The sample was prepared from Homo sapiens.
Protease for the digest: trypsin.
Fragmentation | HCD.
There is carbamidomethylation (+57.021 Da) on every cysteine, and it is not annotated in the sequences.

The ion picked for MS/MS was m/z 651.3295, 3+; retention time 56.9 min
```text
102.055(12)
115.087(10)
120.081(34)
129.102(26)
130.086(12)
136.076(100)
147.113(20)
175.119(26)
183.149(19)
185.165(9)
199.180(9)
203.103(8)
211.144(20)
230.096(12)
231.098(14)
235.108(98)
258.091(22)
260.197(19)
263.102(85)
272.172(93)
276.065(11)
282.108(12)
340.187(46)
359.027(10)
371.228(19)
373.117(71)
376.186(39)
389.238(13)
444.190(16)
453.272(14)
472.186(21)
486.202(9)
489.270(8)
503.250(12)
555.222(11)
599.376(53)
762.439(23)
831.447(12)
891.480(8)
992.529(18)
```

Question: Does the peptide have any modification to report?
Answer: No, there is none to report.

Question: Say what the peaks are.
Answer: 147.11 is y1, 260.20 is y2, 389.24 is y3, 599.38 is y5, 762.44 is y6, 891.48 is y7, 992.53 is y8, 263.10 is b2, 376.19 is b3, 489.27 is b4, 129.10 is y1-H2O, 130.09 is y1-NH3, 371.23 is y3-H2O, 235.11 is a2, 183.15 is internal LP-CO, 203.10 is internal TE-CO, 211.14 is internal LP, 230.10 is internal PC-CO, 231.10 is internal TE, 258.09 is internal PC, 276.07 is internal CD, 340.19 is internal PIE, 373.12 is internal PCD, 453.27 is internal PIEI, 472.19 is internal PCDV, 486.20 is internal LPCD, 503.25 is internal EYPI, 102.06 is E immonium, 120.08 is F immonium, 136.08 is Y immonium

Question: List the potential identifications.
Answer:
* DFILPCDVTEYPIEIK | 0.99